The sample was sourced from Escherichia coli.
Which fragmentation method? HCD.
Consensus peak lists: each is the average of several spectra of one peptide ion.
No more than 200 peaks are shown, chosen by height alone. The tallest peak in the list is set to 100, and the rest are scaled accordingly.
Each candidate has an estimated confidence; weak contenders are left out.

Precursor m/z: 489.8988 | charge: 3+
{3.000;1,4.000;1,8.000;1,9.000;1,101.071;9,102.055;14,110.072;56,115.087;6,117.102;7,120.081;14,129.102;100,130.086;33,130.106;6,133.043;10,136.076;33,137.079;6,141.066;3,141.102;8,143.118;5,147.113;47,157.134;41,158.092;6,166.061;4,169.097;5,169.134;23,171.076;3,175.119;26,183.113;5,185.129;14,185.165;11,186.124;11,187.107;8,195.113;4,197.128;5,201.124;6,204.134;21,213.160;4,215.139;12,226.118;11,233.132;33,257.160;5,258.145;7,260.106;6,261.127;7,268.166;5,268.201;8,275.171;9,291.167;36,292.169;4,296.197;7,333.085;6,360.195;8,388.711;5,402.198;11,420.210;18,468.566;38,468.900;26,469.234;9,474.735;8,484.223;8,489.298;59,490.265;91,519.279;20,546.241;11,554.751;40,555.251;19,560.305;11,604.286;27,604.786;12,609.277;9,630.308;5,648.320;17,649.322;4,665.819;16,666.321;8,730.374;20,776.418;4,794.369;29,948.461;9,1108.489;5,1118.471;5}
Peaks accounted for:
ion	m/z
immonium E	102.055
y1-H2O	129.102
y1-NH3	130.086
y1-H2O+i	130.106
immonium C(cam)	133.043
y1	147.113
y2-H2O	186.124
y2-NH3	187.107
b2-CH4SO	197.128
y2	204.134
a2	233.132
b2	261.127
y3	291.167
y3+i	292.169
b3-CH4SO	296.197
internal-C(cam)GD	333.085
b3	360.195
y7^2	388.711
y4-H2O	402.198
y4	420.210
precursor-CH4SO^3	468.566
precursor-CH4SO^3+i	468.900
precursor-CH4SO^3+2i	469.234
y9^2	474.735
precursor-NH3^3	484.223
y5	519.279
y10-NH3^2	546.241
y10^2	554.751
y10^2+i	555.251
y11^2	604.286
y11^2+i	604.786
y6-H2O	630.308
y6	648.320
y6+i	649.322
y7	776.418
y9	948.461
y10	1108.489
Top hit: M(ox)LVC(cam)GDKEVESGK
Match confidence: 0.99
Competing matches: -
Modified residues: oxidation on M1 and carbamidomethylation on C4 | Elemental formula: C59H102N16O23S2 | Theoretical neutral mass: 1466.6745 Da | Share of listed intensity explained: 51% | Bond coverage: 10 of 12 | Protein match: Threonine--tRNA ligase (thrS, P0A8M3) | Protein positions: 593-605 | Order not fixed by the main ion series: M1-L2, G5-D6